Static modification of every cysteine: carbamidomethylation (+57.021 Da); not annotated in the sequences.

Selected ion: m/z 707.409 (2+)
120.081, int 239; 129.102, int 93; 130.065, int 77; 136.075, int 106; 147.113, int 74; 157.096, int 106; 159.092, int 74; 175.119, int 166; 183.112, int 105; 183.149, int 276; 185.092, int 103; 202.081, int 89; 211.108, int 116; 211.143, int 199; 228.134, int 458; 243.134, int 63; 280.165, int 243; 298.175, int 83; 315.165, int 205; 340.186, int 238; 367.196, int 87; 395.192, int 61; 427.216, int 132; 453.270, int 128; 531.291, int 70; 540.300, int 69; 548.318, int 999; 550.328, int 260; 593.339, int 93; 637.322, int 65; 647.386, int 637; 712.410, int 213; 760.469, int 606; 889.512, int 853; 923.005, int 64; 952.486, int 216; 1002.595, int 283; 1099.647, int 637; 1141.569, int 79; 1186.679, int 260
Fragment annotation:
ion	m/z
immonium Y	136.075
SP-CO internal	157.096
y1	175.119
PL-CO internal	183.149
SP internal	185.092
NS internal	202.081
b2-NH3	211.108
PL internal	211.143
b2	228.134
LE internal	243.134
SPL-H2O internal	280.165
SPL internal	298.175
b3	315.165
PLE internal	340.186
b4-NH3	395.192
SPLE internal	427.216
PLEI internal	453.270
y4-NH3	531.291
y4	548.318
y9++	550.328
b6-NH3	637.322
y5	647.386
y6	760.469
y7	889.512
y8	1002.595
y9	1099.647
y10	1186.679
Possible peptides:
#1 LNSPLEIVPYLR, near certain, 99%
Molecular formula: C66H108N16O18; Cleavages seen: 8 of 11; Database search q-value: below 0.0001; Source protein: Uncharacterized protein (A0A7M7GCM7); Position in protein: 67-78; Precursor neutral mass: 1412.803 Da

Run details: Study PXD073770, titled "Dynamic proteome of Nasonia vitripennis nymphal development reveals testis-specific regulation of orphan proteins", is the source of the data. Origin (species): Nasonia vitripennis. Proteins were subjected to digestion with trypsin. Instrument | Q Exactive HF.